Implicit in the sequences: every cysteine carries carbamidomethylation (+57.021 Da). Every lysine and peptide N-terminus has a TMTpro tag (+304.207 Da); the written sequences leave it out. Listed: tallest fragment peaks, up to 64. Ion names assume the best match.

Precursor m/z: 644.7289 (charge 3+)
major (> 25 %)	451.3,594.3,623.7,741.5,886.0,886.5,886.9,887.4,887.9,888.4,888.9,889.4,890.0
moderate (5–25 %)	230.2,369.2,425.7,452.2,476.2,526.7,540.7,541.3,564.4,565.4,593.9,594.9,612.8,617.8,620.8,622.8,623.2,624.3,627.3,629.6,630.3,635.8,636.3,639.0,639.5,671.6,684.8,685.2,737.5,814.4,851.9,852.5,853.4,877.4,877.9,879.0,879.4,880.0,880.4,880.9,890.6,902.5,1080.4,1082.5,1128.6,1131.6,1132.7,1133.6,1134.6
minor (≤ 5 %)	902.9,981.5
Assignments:
- 451.3: y1 +K
- 564.4: y2 +L
- 852.5: y4 +CQ
- 981.5: y5 +E
- 1082.5: y6 +T
- 737.5: b1 +K
- 369.2: b1^2+
- 425.7: b2^2+ +L
- 540.7: b4^2+ +TE
- 620.8: b5^2+ +C
- 684.8: b6^2+ +Q
- 741.5: b7^2+ +L
- 639.0: p-H2O^3+
- 452.2: y1 13C
- 565.4: y2 13C
- 853.4: y4 13C
Candidate: KLTECQLK [90%]
Modified residues: only the fixed ones | Precursor mass error: -2.4 ppm | Matched intensity: 18% | Backbone bonds with an ion: 7 of 7 | Protein match: Double-stranded RNA-specific adenosine deaminase (ADAR, P55265) | Organism: Homo sapiens

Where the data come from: The biological source of the sample is Homo sapiens. Conditions of this sample: strain: Ramos; material: cells; extract: streptavidin enrichment of probe-labelled proteins (protein-directed ABPP); method: TMT multiplex, MS3, Orbitrap; multiplexed conditions: DMSO or competitors FWG-1A, FWG-1B, FWG-2A, FWG-2B (50 µM, 3 h) followed by alkyne probes FWG-3A, FWG-3B, FWG-4A, FWG-4B (10 µM, 1 h); fraction: 09. Proteins were digested with trypsin. Tandem mass spectra were obtained by CID. Fragments were measured at unit resolution, so match them within 0.5 m/z.